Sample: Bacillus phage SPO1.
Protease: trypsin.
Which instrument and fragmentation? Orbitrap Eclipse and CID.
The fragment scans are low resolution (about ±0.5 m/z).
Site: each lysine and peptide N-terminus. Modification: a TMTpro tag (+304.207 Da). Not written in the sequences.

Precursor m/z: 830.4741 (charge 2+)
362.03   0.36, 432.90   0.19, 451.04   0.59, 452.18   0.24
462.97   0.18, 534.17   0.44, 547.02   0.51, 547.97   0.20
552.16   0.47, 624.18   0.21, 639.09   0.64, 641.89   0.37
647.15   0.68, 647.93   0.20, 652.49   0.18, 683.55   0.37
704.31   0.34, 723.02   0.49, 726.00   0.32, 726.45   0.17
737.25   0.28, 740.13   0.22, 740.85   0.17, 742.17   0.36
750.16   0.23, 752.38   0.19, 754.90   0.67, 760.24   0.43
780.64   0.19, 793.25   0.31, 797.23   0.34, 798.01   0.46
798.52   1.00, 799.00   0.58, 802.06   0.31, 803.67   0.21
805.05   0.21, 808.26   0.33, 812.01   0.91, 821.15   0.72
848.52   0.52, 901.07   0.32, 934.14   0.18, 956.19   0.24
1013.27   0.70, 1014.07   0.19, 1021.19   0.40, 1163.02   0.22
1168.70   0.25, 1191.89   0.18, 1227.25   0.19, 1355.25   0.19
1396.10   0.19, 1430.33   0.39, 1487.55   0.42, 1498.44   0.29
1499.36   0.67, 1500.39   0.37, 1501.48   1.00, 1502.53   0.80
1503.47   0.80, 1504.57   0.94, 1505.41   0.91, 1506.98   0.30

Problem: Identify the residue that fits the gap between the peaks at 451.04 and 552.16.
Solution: Subtraction gives 101.12, which matches the residue mass of threonine (T) (101.05).

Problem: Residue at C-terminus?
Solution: Lysine, symbol K.

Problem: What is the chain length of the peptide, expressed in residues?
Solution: It has 11 residues.

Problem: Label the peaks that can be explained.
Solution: 821.15 is precursor-H2O^2 | 1013.27 is y7 | 647.15 is b4 | 639.09 is y3 | 451.04 is y1 | 552.16 is y2 | 534.17 is b3 | 1021.19 is b8 | 362.03 is b1 | 704.31 is b5 | 956.19 is y6 | 452.18 is y1 13C | 462.97 is b2 | 934.14 is b7

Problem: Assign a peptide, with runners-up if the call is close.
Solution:
1) GTAIGETSSTK	almost certain